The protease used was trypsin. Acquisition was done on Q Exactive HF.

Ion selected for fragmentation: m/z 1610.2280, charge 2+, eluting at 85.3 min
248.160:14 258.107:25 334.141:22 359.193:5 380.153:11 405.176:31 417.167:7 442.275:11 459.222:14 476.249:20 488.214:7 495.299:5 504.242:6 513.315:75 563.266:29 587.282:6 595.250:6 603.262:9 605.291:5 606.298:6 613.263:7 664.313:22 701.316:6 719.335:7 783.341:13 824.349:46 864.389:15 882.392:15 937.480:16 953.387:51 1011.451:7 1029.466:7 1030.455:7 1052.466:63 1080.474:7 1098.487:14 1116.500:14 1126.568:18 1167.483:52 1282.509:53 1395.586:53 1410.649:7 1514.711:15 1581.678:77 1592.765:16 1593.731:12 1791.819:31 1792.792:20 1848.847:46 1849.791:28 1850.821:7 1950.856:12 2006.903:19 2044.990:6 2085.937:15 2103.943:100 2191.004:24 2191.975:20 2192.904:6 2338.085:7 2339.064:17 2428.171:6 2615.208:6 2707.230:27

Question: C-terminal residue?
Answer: K (lysine).

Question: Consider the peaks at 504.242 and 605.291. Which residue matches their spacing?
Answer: It works out to 101.049, which fits threonine (T) (residue mass 101.048).

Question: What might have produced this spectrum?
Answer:
1. FGEAVTGGYFSPGTGPIWLDDVEC(cam)TGEETK - 99%

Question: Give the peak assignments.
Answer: 248.160 is y(2), 258.107 is internal GEA, 334.141 is b(3), 359.193 is y(3)-18, 405.176 is b(4), 476.249 is a(5), 504.242 is b(5), 563.266 is y(5), 587.282 is b(6)-18, 605.291 is b(6), 664.313 is y(6), 701.316 is b(8)-18, 719.335 is b(8), 824.349 is y(7), 864.389 is b(9)-18, 882.392 is b(9), 953.387 is y(8), 1011.451 is b(10)-18, 1029.466 is b(10), 1052.466 is y(9), 1098.487 is b(11)-18, 1116.500 is b(11), 1167.483 is y(10), 1282.509 is y(11), 1395.586 is y(12), 1410.649 is b(15)-18, 1581.678 is y(13), 1791.819 is y(15), 1848.847 is y(16), 2006.903 is y(18), 2085.937 is y(19)-18, 2103.943 is y(19), 2191.004 is y(20), 2338.085 is y(21), 2615.208 is y(24)